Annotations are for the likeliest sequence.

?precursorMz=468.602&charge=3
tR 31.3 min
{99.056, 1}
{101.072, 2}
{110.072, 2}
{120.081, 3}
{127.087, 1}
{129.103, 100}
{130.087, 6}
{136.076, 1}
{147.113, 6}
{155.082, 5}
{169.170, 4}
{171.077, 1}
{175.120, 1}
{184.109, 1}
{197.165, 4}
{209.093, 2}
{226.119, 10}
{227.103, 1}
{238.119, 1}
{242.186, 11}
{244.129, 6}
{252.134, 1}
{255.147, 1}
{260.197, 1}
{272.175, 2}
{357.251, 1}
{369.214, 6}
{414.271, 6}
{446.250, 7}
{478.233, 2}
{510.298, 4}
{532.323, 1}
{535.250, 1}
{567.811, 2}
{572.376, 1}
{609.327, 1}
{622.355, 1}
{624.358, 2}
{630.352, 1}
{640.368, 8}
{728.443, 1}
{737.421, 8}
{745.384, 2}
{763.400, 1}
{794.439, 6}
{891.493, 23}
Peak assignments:
127.09 PG-CO internal
129.10 a1
130.09 y1-NH3
147.11 y1
155.08 PG internal
209.09 PE-H2O internal
227.10 PE internal
242.19 a2
244.13 DK internal
252.13 PGP internal
260.20 y2
357.25 y3
369.21 y7 2+
414.27 y4
446.25 y9 2+
478.23 PGPPE internal
510.30 y10 2+
535.25 PGPPEG internal
567.81 y11 2+
622.36 y6-H2O
624.36 y12 2+
640.37 y6
737.42 y7
794.44 y8
891.49 y9
Best hit: (cam)-VLDKPGPPEGPLK
Confidence: 90%
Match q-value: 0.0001; Measured neutral mass: 1402.784 Da; Stretches of unproven order: P8-E9

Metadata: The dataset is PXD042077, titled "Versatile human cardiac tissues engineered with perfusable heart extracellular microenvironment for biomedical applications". In terms of species, the sample is from Sus scrofa domesticus. Proteins were digested with trypsin. Spectra from Q Exactive HF, fragmentation method HCD.